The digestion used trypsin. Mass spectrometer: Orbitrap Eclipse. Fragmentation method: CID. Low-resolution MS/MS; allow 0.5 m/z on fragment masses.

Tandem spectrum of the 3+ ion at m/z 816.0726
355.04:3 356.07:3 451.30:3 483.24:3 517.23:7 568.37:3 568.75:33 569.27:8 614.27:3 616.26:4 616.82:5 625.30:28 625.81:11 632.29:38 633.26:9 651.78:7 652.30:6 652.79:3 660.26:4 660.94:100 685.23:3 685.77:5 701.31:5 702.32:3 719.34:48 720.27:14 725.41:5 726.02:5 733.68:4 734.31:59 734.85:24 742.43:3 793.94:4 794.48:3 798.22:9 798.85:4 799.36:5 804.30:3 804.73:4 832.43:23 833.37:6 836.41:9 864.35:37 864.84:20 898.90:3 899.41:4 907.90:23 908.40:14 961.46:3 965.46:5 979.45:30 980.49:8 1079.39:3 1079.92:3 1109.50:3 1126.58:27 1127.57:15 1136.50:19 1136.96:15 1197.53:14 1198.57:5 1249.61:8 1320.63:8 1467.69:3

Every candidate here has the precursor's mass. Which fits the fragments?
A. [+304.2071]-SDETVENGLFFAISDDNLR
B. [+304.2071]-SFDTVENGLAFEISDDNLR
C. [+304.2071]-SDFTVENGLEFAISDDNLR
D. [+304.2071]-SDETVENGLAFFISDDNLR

D
How many b and y ions match? 10 for A, 5 for B, 4 for C and 14 for D.

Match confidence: 99%
Identified fragments:
517.23  y4
568.75  b8 2+
614.27  y5-H2O
616.26  b9-H2O 2+
625.30  b9 2+
632.29  y5
633.26  y5 M+1
651.78  b10-H2O 2+
660.94  b10 2+
701.31  y6-H2O
719.34  y6
720.27  y6 M+1
725.41  b11-H2O 2+
734.31  b11 2+
798.85  b12-H2O 2+
832.43  y7
833.37  y7 M+1
836.41  b5
864.35  b13 2+
898.90  b14-H2O 2+
907.90  b14 2+
979.45  y8
980.49  y8 M+1
1079.39  b7
1079.92  b17 2+
1109.50  y9-NH3
1126.58  y9
1127.57  y9 M+1
1136.50  b8
1136.96  b18 2+
1197.53  y10
1198.57  y10 M+1
1249.61  b9
1320.63  b10
1467.69  b11